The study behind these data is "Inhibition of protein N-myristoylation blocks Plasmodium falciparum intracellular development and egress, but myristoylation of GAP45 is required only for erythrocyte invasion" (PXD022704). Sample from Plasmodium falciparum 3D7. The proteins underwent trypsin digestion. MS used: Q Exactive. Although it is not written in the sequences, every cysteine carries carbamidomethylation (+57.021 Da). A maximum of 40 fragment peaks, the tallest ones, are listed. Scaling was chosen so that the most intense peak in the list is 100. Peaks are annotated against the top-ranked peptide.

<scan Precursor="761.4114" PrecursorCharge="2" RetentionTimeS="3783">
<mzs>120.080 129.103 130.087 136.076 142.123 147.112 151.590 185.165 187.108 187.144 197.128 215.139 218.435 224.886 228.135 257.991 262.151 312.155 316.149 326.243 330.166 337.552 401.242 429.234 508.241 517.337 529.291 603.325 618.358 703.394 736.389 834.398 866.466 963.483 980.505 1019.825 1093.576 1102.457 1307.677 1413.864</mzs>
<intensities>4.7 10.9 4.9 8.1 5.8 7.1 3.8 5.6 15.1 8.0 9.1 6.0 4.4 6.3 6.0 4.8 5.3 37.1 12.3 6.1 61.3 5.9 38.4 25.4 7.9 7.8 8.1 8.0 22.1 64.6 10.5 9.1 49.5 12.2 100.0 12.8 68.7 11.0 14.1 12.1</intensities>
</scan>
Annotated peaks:
ion	m/z
y1-H2O	129.103
y1-NH3	130.087
Imm-Y	136.076
y1	147.112
a2	187.144
b2-H2O	197.128
b2	215.139
internal-IN	228.135
b3-H2O	312.155
internal-TDV	316.149
b3	330.166
a4	401.242
b4	429.234
y5	517.337
y7	703.394
y8	866.466
y9-NH3	963.483
y9	980.505
y10	1093.576
y12	1307.677
Ranked matches:
  LTDVINYGEGSLLK	99%
PTMs: none
Calculated monoisotopic mass: 1520.8086 Da
Precursor error: -0.2 ppm
Source protein: Plasmodium RESA N-terminal domain-containing protein (PF3D7_0402100, Q8I205)
Observed mass: 1520.808 Da
Residues whose order the peaks leave open: L1-T2, G8-E9, G10-L13